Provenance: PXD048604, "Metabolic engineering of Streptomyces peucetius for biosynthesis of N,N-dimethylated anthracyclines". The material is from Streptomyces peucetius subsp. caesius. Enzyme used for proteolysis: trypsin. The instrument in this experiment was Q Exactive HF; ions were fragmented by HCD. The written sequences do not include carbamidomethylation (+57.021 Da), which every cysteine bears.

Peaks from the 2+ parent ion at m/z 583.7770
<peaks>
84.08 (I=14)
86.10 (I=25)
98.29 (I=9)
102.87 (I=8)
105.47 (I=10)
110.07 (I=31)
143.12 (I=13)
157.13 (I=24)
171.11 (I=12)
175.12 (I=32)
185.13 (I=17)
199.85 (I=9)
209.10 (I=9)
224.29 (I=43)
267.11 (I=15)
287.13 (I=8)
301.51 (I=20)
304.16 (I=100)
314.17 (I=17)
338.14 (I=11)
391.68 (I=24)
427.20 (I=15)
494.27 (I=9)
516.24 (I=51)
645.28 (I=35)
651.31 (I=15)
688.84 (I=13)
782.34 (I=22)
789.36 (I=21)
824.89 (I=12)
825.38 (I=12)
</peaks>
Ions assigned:
* 304.16 = y2
* 516.24 = y4
* 645.28 = y5
* 175.12 = y1
* 110.07 = imm. H
* 86.10 = imm. L/I
* 391.68 = y6^2+
* 157.13 = a2
* 782.34 = y6
* 314.17 = b3
* 185.13 = b2
* 651.31 = b6
* 267.11 = int. HE
* 427.20 = y7^2+
* 338.14 = int. EAH
* 209.10 = int. AH
Peptide call: LAEAHEPDER, probability 0.99
Modified residues: none; Monoisotopic mass: 1165.5364 Da; Mass error: +2.6 ppm; Intensity explained: 68%; Bonds covered: 7 of 9; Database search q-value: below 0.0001; Measured neutral mass: 1165.539 Da; Order not shown by the fragments: L1-A2, P7-D8